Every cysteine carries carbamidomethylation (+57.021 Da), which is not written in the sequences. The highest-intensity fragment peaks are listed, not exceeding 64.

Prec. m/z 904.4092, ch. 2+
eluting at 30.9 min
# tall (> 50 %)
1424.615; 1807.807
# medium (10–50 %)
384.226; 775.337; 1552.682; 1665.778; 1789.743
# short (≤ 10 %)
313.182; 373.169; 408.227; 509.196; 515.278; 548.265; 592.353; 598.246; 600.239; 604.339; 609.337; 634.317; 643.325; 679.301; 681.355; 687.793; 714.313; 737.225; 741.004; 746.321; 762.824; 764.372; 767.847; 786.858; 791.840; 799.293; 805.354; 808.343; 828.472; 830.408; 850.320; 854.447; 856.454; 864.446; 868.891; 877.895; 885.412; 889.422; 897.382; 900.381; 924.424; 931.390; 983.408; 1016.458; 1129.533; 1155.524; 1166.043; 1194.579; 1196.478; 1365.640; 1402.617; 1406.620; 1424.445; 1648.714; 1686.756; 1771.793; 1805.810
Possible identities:
#1 AAIQPGDTMMIGIDSCK: 99%
Mods: only the fixed ones | Molecular formula: C74H126N20O26S3 | Theoretical neutral mass: 1806.8314 Da | Bonds covered: 9 of 16 | Protein match: Uncharacterized protein (PDIGIT_LOCUS15477, A0A9W4UX14) | Organism: Periconia digitata | Residues whose order the peaks leave open: P5-D7, T8-M9, G12-I13, D14-K17
Fragment matches:
373.169: int GIDS
384.226: b4
509.196: y4
679.301: y6
767.847: y14-18(2+)
868.891: y16(2+)
885.412: b9
1016.458: b10
1129.533: b11
1155.524: y10
1406.620: y13-18
1424.615: y13
1552.682: y14
1648.714: y15-17
1665.778: y15

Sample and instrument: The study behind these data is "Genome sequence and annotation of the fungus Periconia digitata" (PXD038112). In terms of species, the sample is from Periconia digitata. The digestion used trypsin. The instrument in this experiment was timsTOF Pro.